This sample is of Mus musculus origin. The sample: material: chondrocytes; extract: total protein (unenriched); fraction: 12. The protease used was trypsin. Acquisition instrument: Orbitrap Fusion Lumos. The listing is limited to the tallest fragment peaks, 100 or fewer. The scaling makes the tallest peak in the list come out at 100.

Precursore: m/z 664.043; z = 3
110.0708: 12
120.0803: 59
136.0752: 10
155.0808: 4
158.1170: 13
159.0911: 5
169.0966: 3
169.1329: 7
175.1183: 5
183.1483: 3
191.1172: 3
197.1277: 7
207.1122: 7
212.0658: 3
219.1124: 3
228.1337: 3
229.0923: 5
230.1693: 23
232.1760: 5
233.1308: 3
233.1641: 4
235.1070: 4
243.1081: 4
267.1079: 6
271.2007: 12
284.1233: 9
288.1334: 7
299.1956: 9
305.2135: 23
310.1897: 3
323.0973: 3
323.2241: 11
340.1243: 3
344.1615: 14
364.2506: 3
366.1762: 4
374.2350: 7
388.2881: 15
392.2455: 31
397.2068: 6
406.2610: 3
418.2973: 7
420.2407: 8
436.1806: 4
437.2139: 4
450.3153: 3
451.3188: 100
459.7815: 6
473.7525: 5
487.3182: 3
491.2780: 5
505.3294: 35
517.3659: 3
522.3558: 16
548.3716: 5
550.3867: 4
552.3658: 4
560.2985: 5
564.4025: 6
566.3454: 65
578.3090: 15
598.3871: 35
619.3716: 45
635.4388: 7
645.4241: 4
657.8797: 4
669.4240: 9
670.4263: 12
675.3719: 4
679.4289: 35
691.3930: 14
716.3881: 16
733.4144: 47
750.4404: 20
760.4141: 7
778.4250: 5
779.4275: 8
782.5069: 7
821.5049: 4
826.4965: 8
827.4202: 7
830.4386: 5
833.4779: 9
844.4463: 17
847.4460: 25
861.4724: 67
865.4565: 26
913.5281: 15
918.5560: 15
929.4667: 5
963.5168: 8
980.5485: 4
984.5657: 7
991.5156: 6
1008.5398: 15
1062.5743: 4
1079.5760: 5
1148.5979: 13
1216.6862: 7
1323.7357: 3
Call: (+304.21)-DASLSSPVM(+15.99)LAFK(+304.21) 0.99
Mods: a TMTpro tag on the N-terminus, oxidation on M9 and a TMTpro tag on K13
Explained intensity: 32%
Order not shown by the fragments: P7-M9
Annotated peaks: imm(F) 120.0803 | tag ion 305.2135 | int PVM(+15.99) 344.1615 | a_1 392.2455 | b_1 420.2407 | y_1 451.3188 | b_2 491.2780 | b_3-H2O 560.2985 | b_3 578.3090 | y_2 598.3871 | y_3 669.4240 | b_4 691.3930 | b_5-H2O 760.4141 | b_5 778.4250 | y_4 782.5069 | b_6-H2O 847.4460 | b_6 865.4565